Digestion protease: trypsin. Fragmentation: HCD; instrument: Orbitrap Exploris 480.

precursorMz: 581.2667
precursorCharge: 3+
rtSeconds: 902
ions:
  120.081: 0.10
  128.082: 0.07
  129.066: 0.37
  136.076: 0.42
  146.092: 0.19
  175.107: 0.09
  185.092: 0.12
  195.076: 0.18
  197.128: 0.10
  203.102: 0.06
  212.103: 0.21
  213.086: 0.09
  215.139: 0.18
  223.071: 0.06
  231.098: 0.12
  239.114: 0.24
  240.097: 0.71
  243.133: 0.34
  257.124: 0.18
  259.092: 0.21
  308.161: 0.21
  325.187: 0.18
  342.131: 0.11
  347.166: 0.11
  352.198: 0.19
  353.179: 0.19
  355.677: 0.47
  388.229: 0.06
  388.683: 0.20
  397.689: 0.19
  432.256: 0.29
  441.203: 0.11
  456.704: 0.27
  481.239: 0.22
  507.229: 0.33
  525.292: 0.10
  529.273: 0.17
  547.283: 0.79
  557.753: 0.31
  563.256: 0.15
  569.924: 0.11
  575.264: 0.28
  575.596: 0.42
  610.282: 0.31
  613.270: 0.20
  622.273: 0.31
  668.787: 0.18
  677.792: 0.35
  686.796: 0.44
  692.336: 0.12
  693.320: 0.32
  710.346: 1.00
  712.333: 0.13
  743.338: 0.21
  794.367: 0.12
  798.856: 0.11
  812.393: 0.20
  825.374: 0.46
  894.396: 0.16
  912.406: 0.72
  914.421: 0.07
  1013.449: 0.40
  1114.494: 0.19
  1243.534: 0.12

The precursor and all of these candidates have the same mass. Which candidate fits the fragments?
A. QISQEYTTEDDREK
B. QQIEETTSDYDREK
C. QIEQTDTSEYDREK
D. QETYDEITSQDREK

QQIEETTSDYDREK (B).

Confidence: 99%
Peak identities: 710.346 = y5 | 547.283 = y4 | 912.406 = y7 | 240.097 = b2-NH3 | 355.677 = y5++ | 825.374 = y6 | 686.796 = y11++ | 136.076 = immonium Y | 575.596 = p-NH3+++ | 1013.449 = y8 | 677.792 = y11-H2O++ | 243.133 = internal IE | 507.229 = y8++ | 693.320 = y5-NH3 | 610.282 = b5-H2O | 557.753 = y9++ | 622.273 = y10++ | 432.256 = y3 | 575.264 = p-H2O+++ | 456.704 = y7++ | 239.114 = b2-H2O | 481.239 = b4-H2O | 259.092 = internal EE | 743.338 = y12++ | 613.270 = y10-H2O++ | 1114.494 = y9 | 352.198 = b3-H2O | 353.179 = b3-NH3 | 215.139 = internal IE-CO | 257.124 = b2 | 529.273 = y4-H2O | 894.396 = y7-H2O | 231.098 = internal ET | 185.092 = internal TT-H2O | 692.336 = y5-H2O | 1243.534 = y10 | 347.166 = y5-NH3++ | 798.856 = y13-NH3++ | 213.086 = internal ET-H2O | 175.107 = internal TT-CO | 203.102 = internal TT